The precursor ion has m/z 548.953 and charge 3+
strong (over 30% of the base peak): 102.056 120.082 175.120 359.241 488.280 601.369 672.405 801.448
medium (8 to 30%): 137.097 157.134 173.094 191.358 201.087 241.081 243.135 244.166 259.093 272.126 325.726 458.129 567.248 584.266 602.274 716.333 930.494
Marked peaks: {"175.120": "y1", "359.241": "y3", "488.280": "y4", "601.369": "y5", "672.405": "y6", "801.448": "y7", "930.494": "y8", "602.274": "b6", "584.266": "b6-H2O", "173.094": "int(TA)", "201.087": "int(AE)", "241.081": "int(EE-H2O)", "243.135": "int(LE)", "259.093": "int(EE)", "102.056": "imm(E)"}
Peptide call: QTAETALEEALEALR 99%
Molecular formula: C69H117N19O27
Theoretical neutral mass: 1643.8366 Da
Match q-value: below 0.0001
Source protein: Holliday junction branch migration complex subunit RuvA (ruvA, O05392)
Position in protein: 150-164
Measured neutral mass: 1643.837 Da
Order not fixed by the main ion series: Q1-A6, A13-L14

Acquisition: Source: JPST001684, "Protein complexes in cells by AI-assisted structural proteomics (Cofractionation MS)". Sampled organism(s): Bacillus subtilis subsp. subtilis str. 168. Sample conditions: strain: 168. The proteins had been digested by trypsin. Source instrument: Q Exactive.